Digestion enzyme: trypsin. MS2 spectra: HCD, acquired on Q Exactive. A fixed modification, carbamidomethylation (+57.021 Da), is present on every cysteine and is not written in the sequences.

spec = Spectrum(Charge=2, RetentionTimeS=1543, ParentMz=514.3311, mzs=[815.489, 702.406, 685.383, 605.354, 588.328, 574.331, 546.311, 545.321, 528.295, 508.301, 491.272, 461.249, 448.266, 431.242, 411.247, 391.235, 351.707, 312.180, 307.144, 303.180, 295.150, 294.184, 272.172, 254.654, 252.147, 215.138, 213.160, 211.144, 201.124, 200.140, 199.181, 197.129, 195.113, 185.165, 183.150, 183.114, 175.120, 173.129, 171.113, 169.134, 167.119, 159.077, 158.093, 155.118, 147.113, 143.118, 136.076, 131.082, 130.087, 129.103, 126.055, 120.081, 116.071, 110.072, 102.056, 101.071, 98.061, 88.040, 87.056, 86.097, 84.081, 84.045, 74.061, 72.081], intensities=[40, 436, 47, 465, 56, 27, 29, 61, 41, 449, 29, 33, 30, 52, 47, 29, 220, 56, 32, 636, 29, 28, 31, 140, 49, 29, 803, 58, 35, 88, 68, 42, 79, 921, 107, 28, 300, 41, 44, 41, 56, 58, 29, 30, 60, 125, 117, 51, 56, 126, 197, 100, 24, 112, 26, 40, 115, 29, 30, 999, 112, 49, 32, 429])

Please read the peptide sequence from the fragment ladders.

The neutral mass of the precursor (m/z 514.3311, 2+) is 1026.648 Da.

Take water plus a proton (19.018) as the start and read the y series from the C-terminus:
y1 175.120: +156.102 = R
y2 312.180: +137.060 = H
y3 411.247: +99.067 = V
y4 508.301: +97.054 = P
y5 605.354: +97.053 = P
y6 702.406: +97.052 = P
y7 815.489: +113.083 = L/I
Spacing between the final y ion and MH+: 212.17 = possibly L/I + V

So far the sequence reads [gap 212.17]LPPPVHR, with masses in place of the unread parts. Leu and Ile weigh the same, so both are written L.

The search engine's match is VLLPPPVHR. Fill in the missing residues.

Gap 212.17 -> VL (212.152)
Whole peptide: calculated 1026.634 Da, measured 1026.648.

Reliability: firm, 99%
What each peak is: 86.097 (L/I immonium), 185.165 (a2), 213.160 (b2), 303.180 (y5++), 605.354 (y5), 508.301 (y4), 702.406 (y6), 72.081 (V immonium), 175.120 (y1), 351.707 (y6++), 254.654 (y4++), 110.072 (H immonium), 183.150 (int LP-CO), 195.113 (int PP), 211.144 (int LP), 312.180 (y2), 167.119 (int PP-CO), 588.328 (y5-NH3), 431.242 (int PPVH), 411.247 (y3), 685.383 (y6-NH3), 197.129 (int PV), 169.134 (int PV-CO), 528.295 (int PPPVH), 815.489 (y7), 158.093 (y1-NH3), 295.150 (y2-NH3), 491.272 (y4-NH3), 391.235 (int PPPV), 294.184 (int PPV)